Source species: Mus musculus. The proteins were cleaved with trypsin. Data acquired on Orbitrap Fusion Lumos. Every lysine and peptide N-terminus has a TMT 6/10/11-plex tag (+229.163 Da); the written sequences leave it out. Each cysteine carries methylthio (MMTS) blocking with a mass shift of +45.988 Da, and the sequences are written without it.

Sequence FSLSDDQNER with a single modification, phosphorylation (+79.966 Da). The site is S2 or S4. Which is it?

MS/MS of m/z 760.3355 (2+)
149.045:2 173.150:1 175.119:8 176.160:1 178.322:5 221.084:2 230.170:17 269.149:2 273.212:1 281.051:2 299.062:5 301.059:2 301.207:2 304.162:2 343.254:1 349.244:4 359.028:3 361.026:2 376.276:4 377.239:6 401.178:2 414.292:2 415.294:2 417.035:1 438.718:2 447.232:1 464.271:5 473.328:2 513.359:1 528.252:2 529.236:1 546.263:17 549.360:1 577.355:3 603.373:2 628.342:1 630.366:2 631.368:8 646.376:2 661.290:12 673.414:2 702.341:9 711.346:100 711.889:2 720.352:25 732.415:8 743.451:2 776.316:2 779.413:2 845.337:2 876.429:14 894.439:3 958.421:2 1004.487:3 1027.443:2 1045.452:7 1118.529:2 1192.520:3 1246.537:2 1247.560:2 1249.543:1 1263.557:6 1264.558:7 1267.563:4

The modification resides on S4; written in full, FSLS(+79.97)DDQNER. ion(s): b(2) at 464.271 and b(3) at 577.355 | fits: S4 | does not fit: S2.

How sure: 99%
Peak identities: 175.12 is y(1), 304.16 is y(2), 546.26 is y(4), 661.29 is y(5), 776.32 is y(6), 377.24 is b(1), 464.27 is b(2), 577.36 is b(3), 401.18 is y(3)-NH3, 528.25 is y(4)-H2O, 529.24 is y(4)-NH3, 845.34 is y(7)-H3PO4, 958.42 is y(8)-H3PO4, 1045.45 is y(9)-H3PO4, 646.38 is b(4)-H3PO4, 876.43 is b(6)-H3PO4, 1004.49 is b(7)-H3PO4, 1118.53 is b(8)-H3PO4, 349.24 is a(1), 549.36 is a(3), 711.35 is p-H3PO4^2, 230.17 is tag ion